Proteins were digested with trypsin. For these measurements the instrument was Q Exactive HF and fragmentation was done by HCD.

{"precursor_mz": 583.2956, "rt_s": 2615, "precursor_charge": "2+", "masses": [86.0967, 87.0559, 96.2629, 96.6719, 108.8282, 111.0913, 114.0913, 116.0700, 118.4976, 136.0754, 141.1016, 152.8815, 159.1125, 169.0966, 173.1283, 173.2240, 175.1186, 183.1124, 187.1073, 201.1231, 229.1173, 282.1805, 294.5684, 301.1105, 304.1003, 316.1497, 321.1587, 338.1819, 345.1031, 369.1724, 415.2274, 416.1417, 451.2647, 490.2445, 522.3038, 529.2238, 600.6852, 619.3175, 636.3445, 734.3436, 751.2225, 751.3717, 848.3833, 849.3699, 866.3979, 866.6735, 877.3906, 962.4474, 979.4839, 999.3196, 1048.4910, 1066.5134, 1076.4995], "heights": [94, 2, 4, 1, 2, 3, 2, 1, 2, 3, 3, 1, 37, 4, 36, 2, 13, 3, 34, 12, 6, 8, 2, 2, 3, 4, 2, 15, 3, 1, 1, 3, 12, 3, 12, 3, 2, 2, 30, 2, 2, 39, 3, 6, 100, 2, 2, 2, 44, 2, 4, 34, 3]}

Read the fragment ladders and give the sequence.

The precursor m/z of 583.2956 at charge 2+ translates to a neutral mass of 1164.577 Da.

The y series goes from the C-terminus, and its starting value is water plus a proton (19.018):
y1 175.1186: +156.1008 = R
y2 338.1819: +163.0633 = Y
y3 451.2647: +113.0828 = L/I
y4 522.3038: +71.0391 = A
y5 636.3445: +114.0407 = N
y6 751.3717: +115.0272 = D
y7 866.3979: +115.0262 = D
y8 979.4839: +113.0860 = L/I
y9 1066.5134: +87.0295 = S
Step from the last y ion to MH+: 99.07 = V

Peptide: VSIDDNALYR | calculated mass: 1164.578 Da. The ladders do not distinguish L from I.

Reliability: near certain
Assigned peaks: y1 175.1186; y2 338.1819; y3 451.2647; y4 522.3038; y5 636.3445; y6 751.3717; y7 866.3979; y8 979.4839; y8(2+) 490.2445; y9 1066.5134; b2 187.1073; y2-NH3 321.1587; y5-NH3 619.3175; y6-NH3 734.3436; y7-H2O 848.3833; y7-NH3 849.3699; y8-NH3 962.4474; b2-H2O 169.0966; b3-H2O 282.1805; a2 159.1125; int SI-CO 173.1283; int SI-H2O 183.1124; int SI 201.1231; int ID 229.1173; int SID 316.1497; int DDN 345.1031; int DDNA 416.1417; immonium L/I 86.0967; immonium N 87.0559; immonium Y 136.0754